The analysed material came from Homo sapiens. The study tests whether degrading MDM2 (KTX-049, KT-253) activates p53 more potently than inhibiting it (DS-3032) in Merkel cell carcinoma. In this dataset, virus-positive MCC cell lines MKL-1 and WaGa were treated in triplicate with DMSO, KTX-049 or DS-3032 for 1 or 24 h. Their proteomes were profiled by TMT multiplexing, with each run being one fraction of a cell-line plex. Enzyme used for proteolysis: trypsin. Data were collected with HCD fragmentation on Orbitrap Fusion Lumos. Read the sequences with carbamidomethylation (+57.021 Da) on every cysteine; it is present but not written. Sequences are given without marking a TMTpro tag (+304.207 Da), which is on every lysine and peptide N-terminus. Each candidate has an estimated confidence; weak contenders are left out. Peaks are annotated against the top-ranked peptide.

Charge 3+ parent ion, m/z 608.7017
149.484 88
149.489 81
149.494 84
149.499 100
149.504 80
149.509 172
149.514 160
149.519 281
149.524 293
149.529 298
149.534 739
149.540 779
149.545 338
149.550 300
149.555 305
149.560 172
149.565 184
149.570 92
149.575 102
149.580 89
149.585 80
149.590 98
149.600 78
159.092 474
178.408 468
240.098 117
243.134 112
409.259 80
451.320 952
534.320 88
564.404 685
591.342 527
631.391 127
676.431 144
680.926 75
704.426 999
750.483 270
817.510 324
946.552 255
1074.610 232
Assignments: 159.092 is imm W; 243.134 is internal-LE; 451.320 is y1; 534.320 is b3; 564.404 is y2; 591.342 is b4; 676.431 is a5; 704.426 is b5; 750.483 is y3; 817.510 is b6; 946.552 is b7; 1074.610 is b8
Peptide candidates:
  GTAGLLEQWLK, 0.99
Chemical formula: C72[13C]14H140N16[15N]4O22
Error: +1.7 ppm
Explained intensity: 46%
Cleavages seen: 8 of 10
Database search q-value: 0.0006
Source protein: Abasic site processing protein HMCES (HMCES, Q96FZ2)
Precursor neutral mass: 1823.083 Da